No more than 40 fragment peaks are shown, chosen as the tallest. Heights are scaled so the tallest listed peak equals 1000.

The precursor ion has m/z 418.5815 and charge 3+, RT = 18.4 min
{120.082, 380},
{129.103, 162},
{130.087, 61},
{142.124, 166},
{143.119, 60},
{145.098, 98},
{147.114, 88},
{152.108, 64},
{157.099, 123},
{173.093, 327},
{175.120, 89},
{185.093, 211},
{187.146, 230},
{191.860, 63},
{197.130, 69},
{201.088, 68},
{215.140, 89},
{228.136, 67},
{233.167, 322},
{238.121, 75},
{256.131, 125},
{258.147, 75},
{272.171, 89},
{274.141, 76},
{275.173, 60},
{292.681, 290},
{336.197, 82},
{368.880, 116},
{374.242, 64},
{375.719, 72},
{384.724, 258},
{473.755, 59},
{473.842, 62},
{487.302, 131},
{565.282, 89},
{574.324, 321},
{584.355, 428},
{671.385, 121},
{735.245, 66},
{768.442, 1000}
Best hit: LTTAVPSPSKPR
Conf.: 99%
Modifications: none
Mass error: +7.0 ppm
Protein's organism: Homo sapiens
Termini: one end was not made by the enzyme
Residues whose order the peaks leave open: L1-T2, T3-V5, S9-K10
Marked peaks:
y7	768.442
y5	584.355
int TA	173.093
y5^2	292.681
y7^2	384.724
a2	187.146
int PS	185.093
y4	487.302
int TTA-H2O	256.131
int PS-CO	157.099
y6	671.385
int TA-CO	145.098
b2	215.140
y2	272.171
y1	175.120
y6^2	336.197
int TTA	274.141
y7-H2O^2	375.719
b2-H2O	197.130

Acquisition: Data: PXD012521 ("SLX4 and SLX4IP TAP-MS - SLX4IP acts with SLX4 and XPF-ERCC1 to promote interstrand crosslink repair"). Species: Homo sapiens. Tandem affinity purification–mass spectrometry was used to identify interaction partners of SLX4IP and SLX4 in interstrand crosslink repair. HEK293T cells stably expressed SFB-tagged SLX4IP (C-terminal tag) or SLX4 (N- or C-terminal tag), either untreated or treated with mitomycin C; one purification per condition. Recorded for this sample: strain: HEK293T; material: cells; treatment: untreated; extract: tandem affinity purification (streptavidin and S-protein beads). The proteins were cleaved with trypsin. The mass spectrometer used was Q Exactive, with HCD as the fragmentation method.